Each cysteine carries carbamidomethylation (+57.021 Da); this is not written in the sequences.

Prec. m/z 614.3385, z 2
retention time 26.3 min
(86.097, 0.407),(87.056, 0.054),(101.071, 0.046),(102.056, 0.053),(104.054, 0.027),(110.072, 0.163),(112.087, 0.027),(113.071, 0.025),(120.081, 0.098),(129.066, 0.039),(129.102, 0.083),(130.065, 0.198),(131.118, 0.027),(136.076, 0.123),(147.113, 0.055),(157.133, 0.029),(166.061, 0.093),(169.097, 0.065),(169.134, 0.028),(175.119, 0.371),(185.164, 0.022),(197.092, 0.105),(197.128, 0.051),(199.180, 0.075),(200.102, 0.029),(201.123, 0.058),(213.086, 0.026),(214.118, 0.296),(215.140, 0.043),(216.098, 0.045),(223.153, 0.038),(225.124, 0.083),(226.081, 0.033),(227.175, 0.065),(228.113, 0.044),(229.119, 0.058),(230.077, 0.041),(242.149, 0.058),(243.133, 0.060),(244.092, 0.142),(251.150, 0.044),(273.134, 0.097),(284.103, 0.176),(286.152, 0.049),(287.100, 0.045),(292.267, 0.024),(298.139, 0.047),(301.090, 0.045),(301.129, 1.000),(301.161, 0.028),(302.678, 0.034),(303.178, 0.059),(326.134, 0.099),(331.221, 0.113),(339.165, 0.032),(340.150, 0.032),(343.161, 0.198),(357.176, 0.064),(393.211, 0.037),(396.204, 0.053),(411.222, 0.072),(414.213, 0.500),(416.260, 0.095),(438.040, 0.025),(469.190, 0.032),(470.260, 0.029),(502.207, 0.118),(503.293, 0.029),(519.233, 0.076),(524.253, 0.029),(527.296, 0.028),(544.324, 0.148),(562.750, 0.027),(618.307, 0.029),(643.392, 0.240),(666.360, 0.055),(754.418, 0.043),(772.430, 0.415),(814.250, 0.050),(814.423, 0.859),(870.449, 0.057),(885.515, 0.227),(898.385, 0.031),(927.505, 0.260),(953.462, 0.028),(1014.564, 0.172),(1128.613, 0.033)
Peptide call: VNELEVQIQR
Match confidence: 99%
Modifications: none
Precursor error: +0.4 ppm
Intensity explained: 35%
Cleavages seen: 9 of 9
Protein: Elongation factor 1 delta (EmuJ_000517100, A0A068Y6R4)
Neutral mass: 1226.662 Da
Residues whose order the peaks leave open: none
What each peak is: [(86.10, "imm L/I"), (87.06, "imm N"), (101.07, "imm Q"), (102.06, "imm E"), (112.09, "imm R-NH3"), (175.12, "y1"), (197.09, "b2-NH3"), (214.12, "b2"), (286.15, "y2-NH3"), (303.18, "y2"), (326.13, "b3-NH3"), (339.17, "NEL-H2O internal"), (343.16, "b3"), (357.18, "NEL internal"), (416.26, "y3"), (470.26, "LEVQ internal"), (527.30, "y4-NH3"), (544.32, "y4"), (643.39, "y5"), (754.42, "y6-H2O"), (772.43, "y6"), (885.52, "y7"), (1014.56, "y8"), (1128.61, "y9")]
Probably co-isolated: YHLPVVPSCR (2+, m/z 614.32): b2 301.13, b3 414.21, y4 519.23, y5 618.31, y7 814.42, y8 927.51

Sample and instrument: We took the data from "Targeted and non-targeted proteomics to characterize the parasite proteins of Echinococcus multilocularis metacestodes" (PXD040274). organism=Echinococcus multilocularis. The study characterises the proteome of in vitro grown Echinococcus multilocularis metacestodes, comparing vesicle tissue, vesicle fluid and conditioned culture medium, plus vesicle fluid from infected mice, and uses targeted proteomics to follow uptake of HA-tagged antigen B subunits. Sample details: material: metacestode vesicle tissue; method: nanoLC C18, Q Exactive, data-dependent label-free. The peptides result from digestion with trypsin. Frag. method: HCD.